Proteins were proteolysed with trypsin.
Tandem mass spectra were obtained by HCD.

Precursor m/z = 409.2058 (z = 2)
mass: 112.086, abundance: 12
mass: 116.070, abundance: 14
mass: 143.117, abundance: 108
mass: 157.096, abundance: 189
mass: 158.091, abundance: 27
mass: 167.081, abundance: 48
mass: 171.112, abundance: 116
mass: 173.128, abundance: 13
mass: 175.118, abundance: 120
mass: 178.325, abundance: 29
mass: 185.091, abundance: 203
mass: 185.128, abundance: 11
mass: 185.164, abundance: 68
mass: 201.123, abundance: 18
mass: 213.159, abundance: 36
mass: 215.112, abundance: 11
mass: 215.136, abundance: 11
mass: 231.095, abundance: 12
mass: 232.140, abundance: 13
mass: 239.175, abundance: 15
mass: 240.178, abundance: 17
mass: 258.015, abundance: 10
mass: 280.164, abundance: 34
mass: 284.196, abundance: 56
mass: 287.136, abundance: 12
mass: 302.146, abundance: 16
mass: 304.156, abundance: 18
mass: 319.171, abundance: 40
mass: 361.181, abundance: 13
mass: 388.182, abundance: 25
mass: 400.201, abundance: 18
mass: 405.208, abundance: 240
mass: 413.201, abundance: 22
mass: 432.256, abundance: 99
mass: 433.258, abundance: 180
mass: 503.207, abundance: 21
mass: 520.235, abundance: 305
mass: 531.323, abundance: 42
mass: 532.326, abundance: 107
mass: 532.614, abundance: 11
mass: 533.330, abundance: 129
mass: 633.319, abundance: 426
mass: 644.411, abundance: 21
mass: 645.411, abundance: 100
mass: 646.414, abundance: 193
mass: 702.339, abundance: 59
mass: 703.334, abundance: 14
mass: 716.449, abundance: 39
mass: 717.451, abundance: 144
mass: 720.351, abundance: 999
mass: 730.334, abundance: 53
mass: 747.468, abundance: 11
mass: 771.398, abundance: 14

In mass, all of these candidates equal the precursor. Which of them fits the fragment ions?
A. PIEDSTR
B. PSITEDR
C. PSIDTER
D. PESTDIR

The peptide is PSIDTER (C).

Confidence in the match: near certain, 99%
Explained peaks: y6 at 720.351, y5 at 633.319, y4 at 520.235, y3 at 405.208, b2 at 185.091, a2 at 157.096, y1 at 175.118, y6-H2O at 702.339, b2-H2O at 167.081, b3-H2O at 280.164, y1-NH3 at 158.091, y3-NH3 at 388.182, b4 at 413.201, y4-NH3 at 503.207, internal-SI at 201.123, precursor-H2O 2+ at 400.201, internal-SI-CO at 173.128, internal-TE at 231.095, y2-NH3 at 287.136, immonium R-NH3 at 112.086